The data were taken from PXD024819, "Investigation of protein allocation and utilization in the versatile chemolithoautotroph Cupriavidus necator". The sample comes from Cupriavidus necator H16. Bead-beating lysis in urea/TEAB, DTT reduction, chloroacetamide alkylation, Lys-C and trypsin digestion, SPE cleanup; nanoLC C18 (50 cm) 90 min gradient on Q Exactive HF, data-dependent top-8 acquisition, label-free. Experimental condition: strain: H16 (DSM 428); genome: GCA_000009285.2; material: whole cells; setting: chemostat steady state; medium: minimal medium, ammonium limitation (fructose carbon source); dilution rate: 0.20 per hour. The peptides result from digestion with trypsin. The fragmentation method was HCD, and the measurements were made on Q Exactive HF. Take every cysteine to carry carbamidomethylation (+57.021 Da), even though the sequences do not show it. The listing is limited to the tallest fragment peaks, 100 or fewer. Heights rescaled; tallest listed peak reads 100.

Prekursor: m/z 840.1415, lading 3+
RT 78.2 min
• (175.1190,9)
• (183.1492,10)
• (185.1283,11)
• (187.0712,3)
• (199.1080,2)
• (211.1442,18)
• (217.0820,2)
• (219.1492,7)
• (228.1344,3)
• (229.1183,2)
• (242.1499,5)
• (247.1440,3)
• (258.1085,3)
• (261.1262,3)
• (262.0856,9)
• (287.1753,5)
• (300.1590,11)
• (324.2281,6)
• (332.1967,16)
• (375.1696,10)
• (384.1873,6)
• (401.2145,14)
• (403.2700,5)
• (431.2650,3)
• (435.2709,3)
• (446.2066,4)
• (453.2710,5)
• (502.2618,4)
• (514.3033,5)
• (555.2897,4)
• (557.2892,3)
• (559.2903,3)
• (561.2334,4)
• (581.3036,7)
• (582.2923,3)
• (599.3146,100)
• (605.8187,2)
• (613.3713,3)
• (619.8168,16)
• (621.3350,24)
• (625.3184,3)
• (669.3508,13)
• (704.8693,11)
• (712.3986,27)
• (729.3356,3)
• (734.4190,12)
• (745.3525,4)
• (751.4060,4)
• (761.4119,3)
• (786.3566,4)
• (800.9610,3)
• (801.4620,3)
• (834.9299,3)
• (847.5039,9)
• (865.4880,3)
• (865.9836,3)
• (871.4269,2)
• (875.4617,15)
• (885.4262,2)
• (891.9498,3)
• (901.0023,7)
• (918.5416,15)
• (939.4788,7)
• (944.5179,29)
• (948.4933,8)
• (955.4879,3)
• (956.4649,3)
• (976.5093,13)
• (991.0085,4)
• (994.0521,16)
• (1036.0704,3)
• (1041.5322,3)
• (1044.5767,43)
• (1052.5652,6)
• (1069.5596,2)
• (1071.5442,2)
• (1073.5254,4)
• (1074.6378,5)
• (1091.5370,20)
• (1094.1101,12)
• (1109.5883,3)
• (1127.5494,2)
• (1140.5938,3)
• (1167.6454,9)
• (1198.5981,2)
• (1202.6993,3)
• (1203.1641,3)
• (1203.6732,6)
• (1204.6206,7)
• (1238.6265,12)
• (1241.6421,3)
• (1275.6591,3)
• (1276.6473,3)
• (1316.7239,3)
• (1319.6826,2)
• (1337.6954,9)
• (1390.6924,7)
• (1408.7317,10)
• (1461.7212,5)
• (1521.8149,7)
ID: LAFVTVSAERIEQGVAILGELFR 0.99
Formula: C115H188N30O33 | Precursor mass error: +2.8 ppm | Cleavages seen: 18 of 22 | Organism: Cupriavidus necator
Fragment matches: y1 = 175.1190; b2 = 185.1283; int. GVA = 228.1344; b3 = 332.1967; a4 = 403.2700; b4 = 431.2650; y3 = 435.2709; b5-H2O = 514.3033; b6-H2O = 613.3713; y5 = 621.3350; y6 = 734.4190; b14 2+ = 751.4060; y14 2+ = 800.9610; y14 2+ isotope = 801.4620; y7 = 847.5039; y15 2+ = 865.4880; y15 2+ isotope = 865.9836; y16 2+ = 901.0023; y8 = 918.5416; y17 2+ = 944.5179; y18 2+ = 994.0521; y19-NH3 2+ = 1036.0704; y19 2+ = 1044.5767; y10 = 1074.6378; y20 2+ = 1094.1101; y21 2+ = 1167.6454; y11 = 1202.6993; y22 2+ = 1203.1641; y22 2+ isotope = 1203.6732; b12 = 1316.7239